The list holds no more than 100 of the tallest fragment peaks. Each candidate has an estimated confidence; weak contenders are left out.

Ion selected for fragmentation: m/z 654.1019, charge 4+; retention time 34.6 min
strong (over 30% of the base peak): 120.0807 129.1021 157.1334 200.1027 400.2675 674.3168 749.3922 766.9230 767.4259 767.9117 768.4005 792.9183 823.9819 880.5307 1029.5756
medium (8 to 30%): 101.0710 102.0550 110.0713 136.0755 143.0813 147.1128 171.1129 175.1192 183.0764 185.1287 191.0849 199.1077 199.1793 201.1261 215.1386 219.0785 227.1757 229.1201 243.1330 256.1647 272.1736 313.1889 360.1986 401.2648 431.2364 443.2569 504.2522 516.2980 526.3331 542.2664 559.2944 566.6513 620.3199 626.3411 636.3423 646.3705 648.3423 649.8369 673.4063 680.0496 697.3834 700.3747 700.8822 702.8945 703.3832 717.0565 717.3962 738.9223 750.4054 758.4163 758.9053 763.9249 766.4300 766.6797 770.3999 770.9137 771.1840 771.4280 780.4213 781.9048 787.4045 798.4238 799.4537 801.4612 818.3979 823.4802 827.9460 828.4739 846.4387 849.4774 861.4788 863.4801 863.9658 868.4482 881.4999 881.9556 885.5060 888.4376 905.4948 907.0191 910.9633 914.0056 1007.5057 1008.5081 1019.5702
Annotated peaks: y1 +R (175.1192), y3 +QG (360.1986), y4 +A (431.2364), y5 +Q (559.2944), y6 +D (674.3168), y7 +L (787.4045), y8 +T (888.4376), y14++ (792.9183), b5 (526.3331), b6 +F (673.4063), b7 +Q (801.4612), b9 +ID (1029.5756), b13++ (763.9249), b14++ +Q (827.9460), b15++ +A (863.4801), b16++ +T (914.0056), y5-NH3 (542.2664), b16-NH3++ (905.4948), precursor-NH3++++ (649.8369), int(PRPFQ) (626.3411), immonium Q (101.0710), immonium F (120.0807)
Proposed sequence: KGQVLFQIDPRPFQATLDQAQGR (prob. 0.99)
PTMs: none | Elemental formula: C116H185N35O34 | Theoretical neutral mass: 2612.3823 Da | Error: -1.5 ppm | Matched intensity: 24% | Backbone bonds with an ion: 13 of 22 | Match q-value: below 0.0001 | Protein match: Efflux transporter, RND family, MFP subunit (Amuc_2041, B2UP80) | Protein positions: 91-113 | Taxon: Akkermansia muciniphila | Residues whose order the peaks leave open: K1-L5, I8-D9, P10-F13, Q21-G22

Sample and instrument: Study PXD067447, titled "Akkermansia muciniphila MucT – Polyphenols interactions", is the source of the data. The sample comes from Akkermansia muciniphila ATCC BAA-835. Experimental condition: strain: MucT (ATCC BAA-835); material: cells; medium: basal medium; treatment: vehicle control; time: 21 h. Cleaved with trypsin. MS/MS on Orbitrap Exploris 480, fragmentation by HCD.